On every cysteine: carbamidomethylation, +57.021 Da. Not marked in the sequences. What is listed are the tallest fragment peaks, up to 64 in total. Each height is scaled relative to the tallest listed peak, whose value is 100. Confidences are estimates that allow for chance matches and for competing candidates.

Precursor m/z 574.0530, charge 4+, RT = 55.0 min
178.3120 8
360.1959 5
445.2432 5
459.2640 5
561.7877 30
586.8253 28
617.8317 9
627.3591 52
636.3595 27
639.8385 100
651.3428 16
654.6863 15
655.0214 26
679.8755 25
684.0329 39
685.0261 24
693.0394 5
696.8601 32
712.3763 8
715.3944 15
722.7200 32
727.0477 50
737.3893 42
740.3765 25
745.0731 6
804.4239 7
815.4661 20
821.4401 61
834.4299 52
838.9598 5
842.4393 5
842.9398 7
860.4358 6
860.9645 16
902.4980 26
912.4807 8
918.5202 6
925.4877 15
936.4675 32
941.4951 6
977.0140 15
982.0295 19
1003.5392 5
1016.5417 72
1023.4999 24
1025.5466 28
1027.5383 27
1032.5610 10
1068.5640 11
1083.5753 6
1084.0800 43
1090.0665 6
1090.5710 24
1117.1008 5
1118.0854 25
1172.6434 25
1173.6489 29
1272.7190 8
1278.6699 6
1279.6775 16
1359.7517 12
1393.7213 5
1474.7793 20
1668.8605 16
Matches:
1) (-17.03)-QITAGRHGDSVRNSKIEISEL, 0.99
Monoisotopic mass: 2292.1822 Da; Mass error: +0.3 ppm; Intensity explained: 80%; Bonds covered: 17 of 20; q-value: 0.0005; Protein match: Keratin, type II cytoskeletal 1 (KRT1, P04264); Protein positions: 381-401; Measured neutral mass: 2292.183 Da; Residues the ladder does not order: A4-G5, H7-G8, K15-I16
Assignments:
* 445.2432 = z4
* 561.7877 = c11++
* 586.8253 = z10++
* 627.3591 = c6
* 636.3595 = z11++
* 639.8385 = c12++
* 651.3428 = z18+++
* 655.0214 = c18+++
* 679.8755 = z12++
* 684.0329 = c19+++
* 685.0261 = z19+++
* 696.8601 = c13++
* 722.7200 = z20+++
* 727.0477 = c20+++
* 737.3893 = z13++
* 740.3765 = c14++
* 815.4661 = z7
* 821.4401 = c8
* 834.4299 = z15++
* 842.4393 = y15++
* 842.9398 = y15++ isotope
* 860.9645 = c16++
* 902.4980 = z8
* 912.4807 = z16++
* 918.5202 = y8
* 925.4877 = c17++
* 936.4675 = c9
* 982.0295 = c18++
* 1016.5417 = z9
* 1023.4999 = c10
* 1025.5466 = c19++
* 1032.5610 = y9
* 1083.5753 = z20++
* 1090.0665 = c20++
* 1172.6434 = z10
* 1173.6489 = z10+H
* 1272.7190 = z11+H
* 1278.6699 = c12
* 1359.7517 = z12+H
* 1474.7793 = z13+H
* 1668.8605 = z15+H

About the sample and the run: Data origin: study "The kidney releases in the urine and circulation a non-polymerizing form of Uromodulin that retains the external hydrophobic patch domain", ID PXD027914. Sample organism: Homo sapiens. Conditions of this sample: method: Orbitrap Fusion Lumos, chymotrypsin digest, EThcD. Proteins were digested with chymotrypsin. The spectra were recorded with EThcD fragmentation.